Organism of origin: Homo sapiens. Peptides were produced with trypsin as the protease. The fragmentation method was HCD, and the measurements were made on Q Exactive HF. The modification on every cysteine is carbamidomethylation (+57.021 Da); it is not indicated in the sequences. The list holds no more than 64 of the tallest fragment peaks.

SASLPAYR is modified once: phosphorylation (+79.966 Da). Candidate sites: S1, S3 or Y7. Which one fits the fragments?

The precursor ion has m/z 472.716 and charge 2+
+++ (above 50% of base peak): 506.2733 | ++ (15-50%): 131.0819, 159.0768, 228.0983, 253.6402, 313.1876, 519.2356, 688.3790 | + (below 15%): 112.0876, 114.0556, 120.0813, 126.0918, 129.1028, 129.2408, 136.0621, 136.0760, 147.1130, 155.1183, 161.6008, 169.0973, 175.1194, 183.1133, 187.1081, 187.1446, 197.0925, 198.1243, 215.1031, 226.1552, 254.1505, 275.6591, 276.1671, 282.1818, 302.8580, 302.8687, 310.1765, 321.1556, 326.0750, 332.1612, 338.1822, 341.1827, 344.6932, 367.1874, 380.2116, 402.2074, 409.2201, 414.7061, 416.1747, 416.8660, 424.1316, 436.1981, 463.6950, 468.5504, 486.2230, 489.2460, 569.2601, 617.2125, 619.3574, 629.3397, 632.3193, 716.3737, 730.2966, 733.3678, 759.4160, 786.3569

S3 fits b2 at 159.0768 and y6 at 786.3569; the alternative, S1, fails to. S3 fits y4++ at 253.6402, y4 at 506.2733 and y5 at 619.3574; the alternative, Y7, fails to. The site is S3: SAS[+79.9663]LPAYR.

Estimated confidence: very high, 99%
What each peak is: 175.1194 = y1; 338.1822 = y2; 409.2201 = y3; 506.2733 = y4; 253.6402 = y4++; 619.3574 = y5; 786.3569 = y6; 159.0768 = b2; 326.0750 = b3; 321.1556 = y2-NH3; 489.2460 = y4-NH3; 688.3790 = y6-H3PO4; 344.6932 = y6-H3PO4++; 759.4160 = y7-H3PO4; 380.2116 = y7-H3PO4++; 228.0983 = b3-H3PO4; 341.1827 = b4-H3PO4; 131.0819 = a2; 169.0973 = int(PA); 282.1818 = int(LPA); 332.1612 = int(PAY); 112.0876 = imm. R-NH3; 136.0760 = imm. Y